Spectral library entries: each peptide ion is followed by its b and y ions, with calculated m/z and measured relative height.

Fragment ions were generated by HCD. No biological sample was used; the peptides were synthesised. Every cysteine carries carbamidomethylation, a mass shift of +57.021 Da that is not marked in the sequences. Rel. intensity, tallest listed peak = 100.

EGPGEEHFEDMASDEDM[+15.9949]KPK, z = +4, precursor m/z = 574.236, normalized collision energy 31
483.216 <100%> = y8²⁺
670.940 <100%> = y17³⁺
965.424 <100%> = y8
244.166 <71%> = y2
284.124 <71%> = b3
634.323 <57%> = y5
703.291 <57%> = y18³⁺
878.392 <57%> = y7
147.113 <43%> = y1
439.700 <43%> = y7²⁺
518.734 <43%> = y9²⁺
608.919 <43%> = y15³⁺
641.768 <43%> = y11²⁺
665.256 <43%> = b12²⁺
763.365 <43%> = y6
187.071 <29%> = b2
260.152 <29%> = y4²⁺
317.665 <29%> = y5²⁺
372.261 <29%> = y3
382.186 <29%> = y6²⁺
565.904 <29%> = y14³⁺
584.255 <29%> = y10²⁺
651.933 <29%> = y16³⁺
706.289 <29%> = y12²⁺
779.824 <29%> = y13²⁺
1036.462 <29%> = y9

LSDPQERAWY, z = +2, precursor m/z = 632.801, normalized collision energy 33
949.453 <100%> = y7
475.230 <38%> = y7²⁺
1064.480 <18%> = y8
1151.512 <18%> = y9
852.400 <17%> = y6
724.341 <14%> = y5
182.081 <11%> = y1
201.123 <9%> = b2
595.299 <8%> = y4
897.442 <8%> = b8
316.150 <5%> = b3
826.405 <4%> = b7
1083.522 <4%> = b9
368.160 <2%> = y2
532.743 <1%> = y8²⁺
542.265 <1%> = b9²⁺

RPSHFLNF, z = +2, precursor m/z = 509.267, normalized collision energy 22
426.727 <100%> = b7²⁺
738.405 <50%> = b6
280.129 <32%> = y2
369.706 <18%> = b6²⁺
625.320 <18%> = b5
478.252 <14%> = b4
313.164 <11%> = b5²⁺
393.213 <7%> = y3
852.448 <6%> = b7
166.086 <4%> = y1
540.282 <4%> = y4
254.161 <3%> = b2
764.373 <3%> = y6

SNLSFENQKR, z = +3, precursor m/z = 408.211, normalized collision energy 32
674.358 <100%> = y5
545.315 <93%> = y4
202.082 <81%> = b2
411.217 <81%> = y6²⁺
454.733 <75%> = y7²⁺
175.119 <41%> = y1
821.426 <37%> = y6
908.458 <32%> = y7
337.683 <21%> = y5²⁺
303.214 <19%> = y2
431.272 <19%> = y3
511.275 <18%> = y8²⁺
273.161 <12%> = y4²⁺
315.166 <4%> = b3

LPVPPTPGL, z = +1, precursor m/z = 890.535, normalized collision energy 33
581.329 <100%> = y6
286.176 <10%> = y3
605.366 <6%> = b6
407.265 <5%> = b4
211.144 <4%> = b2
484.277 <3%> = y5
310.213 <2%> = b3
387.224 <2%> = y4
777.451 <2%> = y8

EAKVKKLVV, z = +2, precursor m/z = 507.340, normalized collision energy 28
448.800 <100%> = b8²⁺
407.300 <35%> = y7²⁺
442.818 <35%> = y8²⁺
217.155 <29%> = y2
586.429 <25%> = y5
685.497 <24%> = y6
797.524 <18%> = b7
428.250 <12%> = b4
458.334 <12%> = y4
813.592 <10%> = y7
118.086 <8%> = y1
684.440 <8%> = b6
896.593 <8%> = b8
329.182 <6%> = b3
399.266 <6%> = b7²⁺
201.087 <4%> = b2
330.239 <4%> = y3
556.345 <4%> = b5

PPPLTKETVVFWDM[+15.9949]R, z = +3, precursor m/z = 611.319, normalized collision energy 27
770.329 <100%> = y5
819.421 <71%> = y13²⁺
623.261 <63%> = y4
869.397 <61%> = y6
322.154 <46%> = y2
867.948 <39%> = y14²⁺
482.279 <29%> = b9²⁺
437.181 <20%> = y3
531.813 <20%> = b10²⁺
755.901 <20%> = b13²⁺
195.113 <17%> = b2
385.668 <17%> = y5²⁺
405.250 <12%> = b4
432.745 <12%> = b8²⁺
506.297 <10%> = b5
634.392 <10%> = b6
763.435 <10%> = b7
968.466 <10%> = y7
382.221 <7%> = b7²⁺
435.202 <7%> = y6²⁺
605.348 <7%> = b11²⁺
963.551 <7%> = b9
1069.514 <7%> = y8
175.119 <5%> = y1
312.134 <5%> = y4²⁺
714.353 <5%> = y11²⁺
864.483 <5%> = b8
1062.619 <5%> = b10
1198.556 <5%> = y9

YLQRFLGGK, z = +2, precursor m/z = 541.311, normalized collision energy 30
805.468 <100%> = y7
261.156 <62%> = y3
459.780 <46%> = y8²⁺
821.467 <46%> = b6
935.510 <37%> = b8
147.113 <33%> = y1
204.134 <32%> = y2
878.488 <32%> = b7
277.155 <25%> = b2
403.238 <22%> = y7²⁺
677.409 <20%> = y6
918.552 <20%> = y8
561.314 <14%> = b4
708.383 <13%> = b5
374.240 <10%> = y4
405.213 <2%> = b3

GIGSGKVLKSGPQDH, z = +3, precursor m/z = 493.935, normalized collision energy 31
655.347 <100%> = y13²⁺
156.077 <23%> = y1
171.113 <18%> = b2
640.269 <18%> = y6
553.237 <8%> = y5
768.363 <8%> = y7
881.448 <8%> = y8
626.836 <7%> = y12²⁺
271.104 <6%> = y2
496.215 <6%> = y4
583.320 <6%> = y11²⁺
980.516 <6%> = y9
228.134 <3%> = b3
662.865 <3%> = b14²⁺
320.638 <2%> = y6²⁺
384.685 <2%> = y7²⁺
554.809 <2%> = y10²⁺
599.351 <2%> = b7
712.435 <2%> = b8
248.611 <1%> = y4²⁺
464.285 <1%> = b10²⁺
490.762 <1%> = y9²⁺